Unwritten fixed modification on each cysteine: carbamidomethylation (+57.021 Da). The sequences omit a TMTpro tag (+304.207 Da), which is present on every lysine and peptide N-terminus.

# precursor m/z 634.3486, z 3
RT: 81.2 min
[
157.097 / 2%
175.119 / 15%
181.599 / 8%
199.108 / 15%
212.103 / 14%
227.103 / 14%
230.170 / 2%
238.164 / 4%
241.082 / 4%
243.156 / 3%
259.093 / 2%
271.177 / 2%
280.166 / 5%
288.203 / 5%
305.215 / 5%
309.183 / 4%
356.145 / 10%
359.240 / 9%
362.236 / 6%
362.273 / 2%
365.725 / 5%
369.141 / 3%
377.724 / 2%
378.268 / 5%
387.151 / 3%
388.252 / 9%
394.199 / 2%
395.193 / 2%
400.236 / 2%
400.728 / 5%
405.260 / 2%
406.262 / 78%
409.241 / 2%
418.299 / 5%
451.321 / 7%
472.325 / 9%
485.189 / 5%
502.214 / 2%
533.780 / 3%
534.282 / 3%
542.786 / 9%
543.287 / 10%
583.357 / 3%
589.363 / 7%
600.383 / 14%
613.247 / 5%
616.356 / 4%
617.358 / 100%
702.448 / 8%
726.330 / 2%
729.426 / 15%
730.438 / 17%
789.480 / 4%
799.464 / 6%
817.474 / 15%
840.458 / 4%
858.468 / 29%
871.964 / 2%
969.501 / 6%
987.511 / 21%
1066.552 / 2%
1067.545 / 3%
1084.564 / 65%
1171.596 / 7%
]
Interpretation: TPNLSPEEEQLALR
Conf.: confident
Modified residues: only the fixed ones
Elemental formula: C76[13C]7H138N20[15N]2O28
Calculated mass: 1900.0226 Da
Precursor error: +0.7 ppm
Share of listed intensity explained: 87%
Cleavages seen: 12 of 13
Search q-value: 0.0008
Measured neutral mass: 1900.024 Da
Stretches of unproven order: P2-N3
Labelled peaks: {"175.119": "y1", "288.203": "y2", "359.240": "y3", "472.325": "y4", "600.383": "y5", "729.426": "y6", "858.468": "y7", "987.511": "y8", "1084.564": "y9", "542.786": "y9++", "1171.596": "y10", "406.262": "b1", "617.358": "b3", "730.438": "b4", "817.474": "b5", "271.177": "y2-NH3", "583.357": "y5-NH3", "840.458": "y7-H2O", "969.501": "y8-H2O", "1066.552": "y9-H2O", "1067.545": "y9-NH3", "533.780": "y9-H2O++", "799.464": "b5-H2O", "378.268": "a1", "589.363": "a3", "702.448": "a4", "789.480": "a5", "199.108": "internal PE-CO", "212.103": "internal PN", "227.103": "internal PE", "241.082": "internal EE-H2O", "259.093": "internal EE", "356.145": "internal PEE", "369.141": "internal EEQ-H2O", "387.151": "internal EEQ", "485.189": "internal PEEE", "613.247": "internal PEEEQ", "726.330": "internal PEEEQL", "305.215": "tag ion", "534.282": "y9-H2O++ iso1", "543.287": "y9++ iso1"}

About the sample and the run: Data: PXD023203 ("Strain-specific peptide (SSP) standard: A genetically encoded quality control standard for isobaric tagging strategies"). The biological material was derived from Mus musculus. Conditions of this sample: material: liver; mixed channels: liver from 8 mouse strains (129S1/SvImJ, A/J, C57BL/6J, CAST/EiJ, NOD/ShiLtJ, NZO/HlLtJ, PWK/PhJ, WSB/EiJ). Digested with trypsin. The measurements used Orbitrap Eclipse as the mass spectrometer and HCD for fragmentation.